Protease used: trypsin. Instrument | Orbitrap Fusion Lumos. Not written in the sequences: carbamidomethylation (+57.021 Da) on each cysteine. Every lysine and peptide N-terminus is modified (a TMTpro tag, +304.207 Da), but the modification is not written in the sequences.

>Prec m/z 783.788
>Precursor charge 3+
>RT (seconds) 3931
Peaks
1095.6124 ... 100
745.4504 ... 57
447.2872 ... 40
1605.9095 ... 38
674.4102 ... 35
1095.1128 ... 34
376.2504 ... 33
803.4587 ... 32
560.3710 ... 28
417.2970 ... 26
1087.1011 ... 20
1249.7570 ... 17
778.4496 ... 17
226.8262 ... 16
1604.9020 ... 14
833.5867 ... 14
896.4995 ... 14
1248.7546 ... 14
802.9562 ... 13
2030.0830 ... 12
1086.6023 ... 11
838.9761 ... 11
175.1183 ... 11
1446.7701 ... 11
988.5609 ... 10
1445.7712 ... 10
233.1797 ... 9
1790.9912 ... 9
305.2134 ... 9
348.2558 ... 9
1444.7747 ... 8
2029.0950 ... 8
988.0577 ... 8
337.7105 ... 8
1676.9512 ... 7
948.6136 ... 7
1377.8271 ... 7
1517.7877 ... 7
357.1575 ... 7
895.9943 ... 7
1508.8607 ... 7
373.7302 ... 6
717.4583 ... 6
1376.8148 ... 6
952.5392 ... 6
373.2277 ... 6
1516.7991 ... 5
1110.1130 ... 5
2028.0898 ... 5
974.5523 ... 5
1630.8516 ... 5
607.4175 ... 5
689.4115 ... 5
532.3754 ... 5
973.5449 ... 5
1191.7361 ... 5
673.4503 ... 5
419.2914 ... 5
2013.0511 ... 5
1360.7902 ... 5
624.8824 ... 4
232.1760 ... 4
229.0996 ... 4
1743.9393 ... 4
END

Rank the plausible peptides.
  AAINAPMQGTAADIIKR, probability 99%

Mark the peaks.
175.1183 [y1]; 607.4175 [y2]; 833.5867 [y4]; 417.2970 [y4++]; 948.6136 [y5]; 1191.7361 [y8]; 1248.7546 [y9]; 624.8824 [y9++]; 1376.8148 [y10]; 1604.9020 [y12]; 802.9562 [y12++]; 376.2504 [b1]; 447.2872 [b2]; 560.3710 [b3]; 674.4102 [b4]; 745.4504 [b5]; 973.5449 [b7]; 348.2558 [a1]; 419.2914 [a2]; 532.3754 [a3]; 717.4583 [a5]; 357.1575 [int(PMQ)]; 305.2134 [intact tag]; 974.5523 [b7 isotope]; 1249.7570 [y9 isotope]; 1377.8271 [y10 isotope]

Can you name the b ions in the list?
b1, b2, b3, b4, b5 and b7.

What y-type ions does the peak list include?
y1, y2, y4, y5, y8, y9, y10 and y12.